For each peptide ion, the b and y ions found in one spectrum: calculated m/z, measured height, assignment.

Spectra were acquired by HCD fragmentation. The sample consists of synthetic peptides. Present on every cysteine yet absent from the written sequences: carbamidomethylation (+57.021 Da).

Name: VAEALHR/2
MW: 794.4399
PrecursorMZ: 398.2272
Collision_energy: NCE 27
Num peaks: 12
171.1128 45 b2
175.1190 18 y1
248.6532 4 y4(2+)
300.1554 10 b3
312.1779 17 y2
313.1745 12 y5(2+)
348.6930 39 y6(2+)
371.1925 4 b4
425.2619 19 y3
496.2990 48 y4
625.3416 100 y5
696.3787 78 y6

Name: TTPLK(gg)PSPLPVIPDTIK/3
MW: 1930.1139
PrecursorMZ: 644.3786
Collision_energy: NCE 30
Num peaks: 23
147.1128 4 y1
203.1026 31 b2
260.1969 2 y2
361.2445 6 y3
413.2395 2 b4
441.7684 59 y8(2+)
476.2715 2 y4
546.8368 2 y10(2+)
573.3243 66 y5
590.3528 1 y11(2+)
638.8792 2 y12(2+)
655.3774 5 b5
686.4083 29 y6
759.9481 8 y13(2+)
785.4767 13 y7
839.4622 2 b7
865.0165 20 y15(2+)
882.5295 100 y8
995.6136 2 y9
1049.5990 5 b9
1092.6664 5 y10
1179.6984 2 y11
1276.7511 15 y12

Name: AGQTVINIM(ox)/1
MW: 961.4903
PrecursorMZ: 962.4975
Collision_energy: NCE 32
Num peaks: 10
166.0532 70 y1
257.1244 54 b3
279.1373 100 y2
358.1721 70 b4
393.1802 39 y3
457.2405 81 b5
506.2643 43 y4
570.3246 37 b6
684.3675 24 b7
797.4516 41 b8

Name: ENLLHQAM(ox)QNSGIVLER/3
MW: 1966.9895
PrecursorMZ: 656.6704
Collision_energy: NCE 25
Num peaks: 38
175.1190 10 y1
244.0928 18 b2
258.6606 5 y4(2+)
304.1616 12 y2
315.2027 3 y5(2+)
357.1768 11 b3
387.2294 2 y7(2+)
403.7114 4 b7(2+)
417.2456 37 y3
444.2509 1 y8(2+)
470.2609 3 b4
477.2291 10 b8(2+)
508.2802 6 y9(2+)
516.3140 100 y4
541.2584 10 b9(2+)
581.7979 7 y10(2+)
598.2798 20 b10(2+)
607.3198 6 b5
629.3981 25 y5
641.7959 27 b11(2+)
670.3066 9 b12(2+)
681.3457 2 y12(2+)
686.4196 96 y6
726.8486 4 b13(2+)
735.3784 6 b6
749.8752 13 y13(2+)
773.4516 74 y7
776.3828 2 b14(2+)
806.4155 27 b7
862.9592 14 y15(2+)
887.4945 33 y8
919.9807 2 y16(2+)
953.4509 19 b8
1015.5531 14 y9
1081.5095 7 b9
1162.5885 2 y10
1195.5525 2 b10
1339.6060 3 b12

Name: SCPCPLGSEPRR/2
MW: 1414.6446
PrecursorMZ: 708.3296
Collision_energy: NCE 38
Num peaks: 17
175.1190 56 y1
248.0699 54 b2
345.1227 5 b3
428.2728 47 y3
456.2565 49 y8(2+)
505.1534 7 b4
536.2719 20 y9(2+)
557.3154 4 y4
584.7982 100 y10(2+)
644.3475 5 y5
664.8135 12 y11(2+)
701.3689 23 y6
814.4530 6 y7
911.5057 61 y8
1071.5364 7 y9
1168.5891 32 y10
1241.5402 4 b11